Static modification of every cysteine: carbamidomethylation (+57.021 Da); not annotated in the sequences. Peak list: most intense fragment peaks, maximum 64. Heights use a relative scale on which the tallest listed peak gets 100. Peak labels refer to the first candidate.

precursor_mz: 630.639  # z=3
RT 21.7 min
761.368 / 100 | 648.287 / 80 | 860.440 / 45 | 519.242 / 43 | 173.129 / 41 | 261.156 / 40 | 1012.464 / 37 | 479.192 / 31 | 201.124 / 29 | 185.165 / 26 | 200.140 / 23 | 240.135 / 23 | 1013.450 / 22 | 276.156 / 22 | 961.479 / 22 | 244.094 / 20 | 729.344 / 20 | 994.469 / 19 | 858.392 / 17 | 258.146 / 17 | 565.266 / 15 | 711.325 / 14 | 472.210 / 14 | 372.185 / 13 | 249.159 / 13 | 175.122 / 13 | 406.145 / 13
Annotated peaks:
internal-TV-CO: 173.129
internal-TV: 201.124
b2-H2O+: 240.135
internal-NE: 244.094
b2+: 258.146
y2+: 261.156
y3-H2O+: 372.185
y4+: 519.242
b10++: 565.266
y5+: 648.287
b6-H2O+: 711.325
b6+: 729.344
y6+: 761.368
b7+: 858.392
y7+: 860.440
y8+: 961.479
b9-H2O+: 1012.464
b9-NH3+: 1013.450
Best hit: EKDINEEATVIEEENK (0.99)
Formula: C78H128N20O34
Theoretical neutral mass: 1888.8902 Da
Share of listed intensity explained: 77%
Backbone bonds with an ion: 9 of 15
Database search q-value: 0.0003
Order not shown by the fragments: E1-K2, D3-E6, N15-K16

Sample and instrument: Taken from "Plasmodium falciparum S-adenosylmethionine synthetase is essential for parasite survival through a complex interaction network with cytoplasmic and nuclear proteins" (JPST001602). Conditions of this sample: organism: Plasmodium falciparum; strain: NF54; extract: streptavidin pull-down of biotinylated proteins; method: nanoLC-MS/MS Orbitrap Exploris 480 DDA positive mode. The protein sample was treated with trypsin for digestion. For these spectra the fragmentation method was HCD.